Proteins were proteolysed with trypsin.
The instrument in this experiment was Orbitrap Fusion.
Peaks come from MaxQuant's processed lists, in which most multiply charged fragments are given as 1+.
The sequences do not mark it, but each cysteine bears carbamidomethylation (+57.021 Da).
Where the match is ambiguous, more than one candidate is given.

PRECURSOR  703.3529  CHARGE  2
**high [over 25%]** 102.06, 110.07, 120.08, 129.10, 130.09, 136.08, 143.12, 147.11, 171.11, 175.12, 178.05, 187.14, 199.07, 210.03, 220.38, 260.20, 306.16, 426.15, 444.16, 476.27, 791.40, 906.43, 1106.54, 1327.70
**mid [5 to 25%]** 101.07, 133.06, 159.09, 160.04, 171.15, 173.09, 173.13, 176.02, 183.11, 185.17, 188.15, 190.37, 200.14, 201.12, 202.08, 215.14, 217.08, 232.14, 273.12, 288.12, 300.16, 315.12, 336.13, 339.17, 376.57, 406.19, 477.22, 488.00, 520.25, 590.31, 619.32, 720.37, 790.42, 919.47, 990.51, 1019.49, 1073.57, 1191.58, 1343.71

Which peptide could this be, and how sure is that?
VAESLDATVVDMR (almost certain, 99%)

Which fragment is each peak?
Imm-E = 102.06, a_2 = 143.12, b_2 = 171.11, y_1 = 175.12, int. AES = 288.12, b_3 = 300.16, y_2 = 306.16, y_4 = 520.25, y_5 = 619.32, y_6 = 720.37, y_7 = 791.40, y_8 = 906.43, y_10 = 1106.54

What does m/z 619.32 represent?
m/z 619.32 is labelled y_5, which refers to the last 5 residues (VVDMR), charge 1+.

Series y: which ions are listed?
y1, y2, y4, y5, y6, y7, y8 and y10.

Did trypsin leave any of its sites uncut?
Missed cleavages: none.